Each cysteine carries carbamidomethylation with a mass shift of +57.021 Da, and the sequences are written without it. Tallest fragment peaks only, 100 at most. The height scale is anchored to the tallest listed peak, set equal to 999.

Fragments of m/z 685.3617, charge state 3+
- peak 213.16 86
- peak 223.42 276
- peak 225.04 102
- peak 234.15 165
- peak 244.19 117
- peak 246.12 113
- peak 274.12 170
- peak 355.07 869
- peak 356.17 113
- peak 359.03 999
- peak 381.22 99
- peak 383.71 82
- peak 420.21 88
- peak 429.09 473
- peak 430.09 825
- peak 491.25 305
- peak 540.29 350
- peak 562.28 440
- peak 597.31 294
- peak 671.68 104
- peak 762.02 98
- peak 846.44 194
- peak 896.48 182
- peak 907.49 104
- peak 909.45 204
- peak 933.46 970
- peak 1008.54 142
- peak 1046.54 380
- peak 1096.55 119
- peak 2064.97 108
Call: FHAAIGPSQVLSGNIAAGESK - 99%
Elemental formula: C90H144N26O29
Mass error: +2.0 ppm
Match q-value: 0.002
Neutral mass: 2053.063 Da
Peptide ends: one end was not made by the enzyme
Matched peaks: 213.16 = internal VL, 234.15 = y2, 246.12 = y5 2+, 356.17 = b3, 420.21 = y4, 491.25 = y5, 540.29 = b5, 562.28 = y6, 597.31 = b6, 846.44 = y9, 909.45 = b9, 933.46 = y10, 1008.54 = b10, 1046.54 = y11

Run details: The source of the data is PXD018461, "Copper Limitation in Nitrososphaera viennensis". Organism of origin: Nitrososphaera viennensis EN76. Sample details: strain: EN76; material: cells; treatment: copper limitation (TETA chelator); time: 13 days; extract: TRIzol protein extract. The digesting enzyme was trypsin. Recorded on Q Exactive Plus. Multiply charged fragments may be listed at their singly charged m/z, since the data were charge-deconvoluted.